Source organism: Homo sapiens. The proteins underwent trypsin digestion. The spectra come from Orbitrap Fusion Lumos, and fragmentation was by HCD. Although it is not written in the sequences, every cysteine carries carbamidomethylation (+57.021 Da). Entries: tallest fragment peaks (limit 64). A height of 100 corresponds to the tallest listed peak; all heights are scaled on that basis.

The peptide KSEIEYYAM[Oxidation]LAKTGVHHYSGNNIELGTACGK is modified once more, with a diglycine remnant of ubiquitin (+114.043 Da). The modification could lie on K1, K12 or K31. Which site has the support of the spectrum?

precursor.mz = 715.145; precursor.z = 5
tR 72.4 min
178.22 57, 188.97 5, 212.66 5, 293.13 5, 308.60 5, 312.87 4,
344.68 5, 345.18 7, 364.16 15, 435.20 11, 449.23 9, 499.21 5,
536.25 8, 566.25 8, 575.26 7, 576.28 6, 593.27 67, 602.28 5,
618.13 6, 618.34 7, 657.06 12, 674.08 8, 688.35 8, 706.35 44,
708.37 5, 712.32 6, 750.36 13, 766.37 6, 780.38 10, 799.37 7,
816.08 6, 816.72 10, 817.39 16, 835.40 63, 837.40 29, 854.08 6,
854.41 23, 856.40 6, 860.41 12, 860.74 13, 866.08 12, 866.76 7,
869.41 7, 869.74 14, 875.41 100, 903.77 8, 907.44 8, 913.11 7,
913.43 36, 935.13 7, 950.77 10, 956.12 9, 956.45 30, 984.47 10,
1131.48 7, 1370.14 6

The site is K12, and the peptide is written KSEIEYYAM[Oxidation]LAK[GG]TGVHHYSGNNIELGTACGK. A fit to b6 at 750.36, b7 at 913.43 and b8 at 984.47 is obtained with K12 and not with K1. K12, not K31, is consistent with y6 at 593.27, y8 at 835.40 and b22+++ at 875.41.

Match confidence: very high, 99%
Annotated peaks:
344.68  y7-H2O++
345.18  b3
364.16  y3
435.20  y4
536.25  y5
566.25  b9++
575.26  y6-H2O
593.27  y6
688.35  y7-H2O
706.35  y7
750.36  b6
780.38  b19+++
799.37  b20+++
817.39  y8-H2O
835.40  y8
837.40  b21+++
875.41  b22+++
913.11  b23+++
913.43  b7
956.12  b24+++
956.45  b24+++ iso1
984.47  b8